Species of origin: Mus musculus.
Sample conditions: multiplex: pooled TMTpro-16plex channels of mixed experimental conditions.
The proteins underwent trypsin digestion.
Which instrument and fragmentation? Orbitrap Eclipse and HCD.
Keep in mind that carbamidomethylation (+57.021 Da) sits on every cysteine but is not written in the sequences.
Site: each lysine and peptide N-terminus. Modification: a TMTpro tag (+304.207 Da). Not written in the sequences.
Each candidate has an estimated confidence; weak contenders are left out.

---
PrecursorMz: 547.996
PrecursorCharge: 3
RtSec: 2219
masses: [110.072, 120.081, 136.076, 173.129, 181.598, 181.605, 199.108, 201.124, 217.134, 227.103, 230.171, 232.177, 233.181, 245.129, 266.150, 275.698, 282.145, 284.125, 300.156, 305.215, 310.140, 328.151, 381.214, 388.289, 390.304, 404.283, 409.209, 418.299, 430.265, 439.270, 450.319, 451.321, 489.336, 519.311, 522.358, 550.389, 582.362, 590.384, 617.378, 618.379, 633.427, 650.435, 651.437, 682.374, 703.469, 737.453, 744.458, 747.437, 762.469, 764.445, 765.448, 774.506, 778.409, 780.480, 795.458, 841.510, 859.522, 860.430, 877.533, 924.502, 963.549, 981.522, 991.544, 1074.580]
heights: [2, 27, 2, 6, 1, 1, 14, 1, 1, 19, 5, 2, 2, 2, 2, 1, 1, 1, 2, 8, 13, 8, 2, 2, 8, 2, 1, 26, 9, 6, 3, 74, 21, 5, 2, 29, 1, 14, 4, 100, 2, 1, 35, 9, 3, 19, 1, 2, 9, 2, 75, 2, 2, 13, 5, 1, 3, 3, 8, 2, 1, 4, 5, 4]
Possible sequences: {"IAEFPETVK": "99%"}
Formula: C64[13C]14H126N12[15N]4O21 | Calculated mass: 1640.9635 Da | Share of listed intensity explained: 88% | Cleavages seen: 8 of 8 | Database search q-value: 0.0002 | Taxon: Mus musculus | Measured neutral mass: 1640.966 Da | Stretches of unproven order: none
Annotated peaks:
b3: 618.38
b4: 765.45
y1: 451.32
y3: 651.44
y2: 550.39
imm(F): 120.08
b1: 418.30
b2: 489.34
a4: 737.45
int. PE: 227.10
a3: 590.38
int. PE-CO: 199.11
int. PET-H2O: 310.14
y4: 780.48
y4-H2O: 762.47
y5-H2O++: 430.27
a1: 390.30
int. PET: 328.15
y5: 877.53
intact tag: 305.22
y5++: 439.27
int. TV-CO: 173.13
b6: 991.54
b7-H2O: 1074.58
y5-H2O: 859.52
b4-H2O: 747.44
y3-H2O: 633.43
int. FP: 245.13
y2++: 275.70
a6: 963.55
int. TV: 201.12
int. FP-CO: 217.13